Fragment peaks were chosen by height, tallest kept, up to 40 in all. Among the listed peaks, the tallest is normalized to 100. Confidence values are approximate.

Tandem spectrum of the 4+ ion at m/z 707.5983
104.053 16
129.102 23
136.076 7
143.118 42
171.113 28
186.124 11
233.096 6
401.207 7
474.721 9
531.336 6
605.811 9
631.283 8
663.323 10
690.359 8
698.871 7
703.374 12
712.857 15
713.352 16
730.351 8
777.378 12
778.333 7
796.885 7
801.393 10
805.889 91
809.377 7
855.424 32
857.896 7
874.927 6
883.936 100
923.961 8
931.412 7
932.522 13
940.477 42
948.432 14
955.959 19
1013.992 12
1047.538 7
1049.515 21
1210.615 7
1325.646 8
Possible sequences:
1) AVMTNGGVAM[Oxidation]IGVGEVDYDTKGDRVEK, 99%
PTMs: oxidation on M10
Elemental formula: C118H195N33O43S2
Monoisotopic mass: 2826.3528 Da
Explained intensity: 85%
Protein: Cell division protein FtsZ (ftsz2, Q6LX52)
Protein positions: 230-256
Taxon: Methanococcus maripaludis
Precursor neutral mass: 2826.364 Da
Residues whose order the peaks leave open: A1-V2, M3-G7, T20-K21, G22-K27
Annotated peaks: y6 at 703.374 | y8 at 932.522 | y9 at 1047.538 | y10 at 1210.615 | y10 2+ at 605.811 | y11 at 1325.646 | y11 2+ at 663.323 | y12 2+ at 712.857 | y13 2+ at 777.378 | y14 2+ at 805.889 | y15 2+ at 855.424 | y16 2+ at 883.936 | y17 2+ at 940.477 | y18 2+ at 1013.992 | y19 2+ at 1049.515 | b2 at 171.113 | b7 at 631.283 | b8 at 730.351 | b9 at 801.393 | b10 at 948.432 | y1-H2O at 129.102 | y14-H2O 2+ at 796.885 | y16-H2O 2+ at 874.927 | b10-NH3 at 931.412 | a2 at 143.118 | internal-KG at 186.124 | internal-MT at 233.096 | immonium M at 104.053 | immonium Y at 136.076

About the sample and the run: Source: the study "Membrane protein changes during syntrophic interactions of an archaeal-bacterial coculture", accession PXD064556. Species in the dataset: Nitratidesulfovibrio vulgaris str. Hildenborough and Methanococcus maripaludis S2. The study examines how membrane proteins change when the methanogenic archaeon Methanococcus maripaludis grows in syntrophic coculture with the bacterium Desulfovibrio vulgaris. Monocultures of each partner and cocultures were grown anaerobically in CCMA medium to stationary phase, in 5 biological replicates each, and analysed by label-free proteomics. Protease for the digest: trypsin. The mass spectrometer used was Orbitrap Exploris 480, with HCD as the fragmentation method.